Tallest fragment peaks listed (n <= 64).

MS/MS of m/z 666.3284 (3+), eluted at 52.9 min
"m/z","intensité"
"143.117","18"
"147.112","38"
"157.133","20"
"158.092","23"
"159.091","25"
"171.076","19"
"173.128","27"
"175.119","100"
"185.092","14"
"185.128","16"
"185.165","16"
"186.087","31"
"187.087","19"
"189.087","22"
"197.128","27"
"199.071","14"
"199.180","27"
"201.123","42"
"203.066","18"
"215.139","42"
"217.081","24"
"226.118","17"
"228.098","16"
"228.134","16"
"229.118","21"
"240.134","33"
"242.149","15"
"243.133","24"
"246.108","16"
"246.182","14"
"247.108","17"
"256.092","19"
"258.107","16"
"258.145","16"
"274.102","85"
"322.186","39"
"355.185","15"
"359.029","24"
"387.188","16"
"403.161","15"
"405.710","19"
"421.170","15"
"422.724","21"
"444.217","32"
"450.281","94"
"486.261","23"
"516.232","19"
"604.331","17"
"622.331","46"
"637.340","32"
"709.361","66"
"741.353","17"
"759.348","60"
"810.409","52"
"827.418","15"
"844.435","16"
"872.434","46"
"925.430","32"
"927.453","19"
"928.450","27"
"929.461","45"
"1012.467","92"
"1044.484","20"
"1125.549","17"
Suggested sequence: [Carbamidomethyl]-TDLEKDIISDTSGDFRK, probability 0.75
Fragment annotation: y1 147.112 | internal-TS-H2O 171.076 | internal-IS-CO 173.128 | internal-TS 189.087 | internal-DT-H2O 199.071 | internal-IS 201.123 | internal-SD 203.066 | internal-LE-CO 215.139 | internal-DT 217.081 | internal-DL 229.118 | internal-EK-H2O 240.134 | internal-LE 243.133 | a2 246.108 | b2-H2O 256.092 | internal-EK 258.145 | b2 274.102 | y6^2 355.185 | b3 387.188 | y7^2 405.710 | y3 450.281 | b4 516.232 | y5 622.331 | y6 709.361 | b6 759.348 | y7 810.409 | a7 844.435 | b7 872.434 | y8 925.430 | y9 1012.467 | y10 1125.549

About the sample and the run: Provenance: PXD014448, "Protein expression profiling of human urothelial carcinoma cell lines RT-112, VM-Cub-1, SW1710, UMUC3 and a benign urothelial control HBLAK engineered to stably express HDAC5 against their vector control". Sample source (organism): Homo sapiens. Conditions of this sample: strain: UM-UC-3; material: cultured cells; genotype: empty vector control; health: urothelial carcinoma; medium: DMEM GlutaMAX with 10% fetal calf serum. Peptides were generated by digestion with trypsin. Precursors were fragmented using HCD; instrument: Q Exactive.